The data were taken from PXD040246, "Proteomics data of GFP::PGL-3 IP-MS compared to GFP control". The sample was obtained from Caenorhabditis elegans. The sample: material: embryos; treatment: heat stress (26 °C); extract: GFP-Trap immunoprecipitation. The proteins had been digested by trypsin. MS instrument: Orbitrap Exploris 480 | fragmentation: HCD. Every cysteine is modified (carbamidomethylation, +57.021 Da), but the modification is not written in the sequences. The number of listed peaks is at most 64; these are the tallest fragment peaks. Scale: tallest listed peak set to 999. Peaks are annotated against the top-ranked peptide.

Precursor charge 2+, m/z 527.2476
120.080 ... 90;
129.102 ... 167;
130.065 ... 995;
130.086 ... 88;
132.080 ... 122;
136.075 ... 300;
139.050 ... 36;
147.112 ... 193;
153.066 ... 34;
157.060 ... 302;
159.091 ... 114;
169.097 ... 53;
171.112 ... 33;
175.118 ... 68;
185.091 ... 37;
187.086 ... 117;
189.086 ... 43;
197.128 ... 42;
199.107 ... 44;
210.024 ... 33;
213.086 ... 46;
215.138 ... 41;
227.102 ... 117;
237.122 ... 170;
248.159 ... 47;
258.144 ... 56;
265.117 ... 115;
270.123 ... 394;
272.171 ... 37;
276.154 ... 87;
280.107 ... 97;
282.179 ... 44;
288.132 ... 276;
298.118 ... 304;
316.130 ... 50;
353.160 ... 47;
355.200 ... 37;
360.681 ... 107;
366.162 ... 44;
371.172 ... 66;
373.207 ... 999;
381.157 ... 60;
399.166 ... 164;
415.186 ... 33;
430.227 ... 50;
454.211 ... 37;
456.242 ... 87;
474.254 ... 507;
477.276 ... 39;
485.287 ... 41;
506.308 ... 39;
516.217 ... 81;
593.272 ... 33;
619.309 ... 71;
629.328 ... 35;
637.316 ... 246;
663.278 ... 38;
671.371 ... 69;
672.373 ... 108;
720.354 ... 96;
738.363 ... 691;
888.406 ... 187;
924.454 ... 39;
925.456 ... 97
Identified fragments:
y1 147.112
y2 276.154
y3 373.207
y4 474.254
y5 637.316
y6 738.363
b2 316.130
y1-H2O 129.102
y1-NH3 130.086
y2-H2O 258.144
y4-H2O 456.242
y5-H2O 619.309
y6-H2O 720.354
y6-H2O(2+) 360.681
y7-NH3(2+) 454.211
b2-H2O 298.118
b3-H2O 399.166
b5-H2O 663.278
a2 288.132
int(TP-CO) 171.112
int(TP) 199.107
int(PE) 227.102
int(TY-CO) 237.122
int(TY) 265.117
int(TYT) 366.162
imm(Y) 136.075
imm(W) 159.091
Sequence: EWTYTPEK (prob. 99%)
Molecular formula: C49H68N10O16
Theoretical neutral mass: 1052.4815 Da
Bond coverage: 6 of 7
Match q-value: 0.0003
Taxon: Caenorhabditis elegans
Neutral mass: 1052.481 Da
Residues whose order the peaks leave open: E1-W2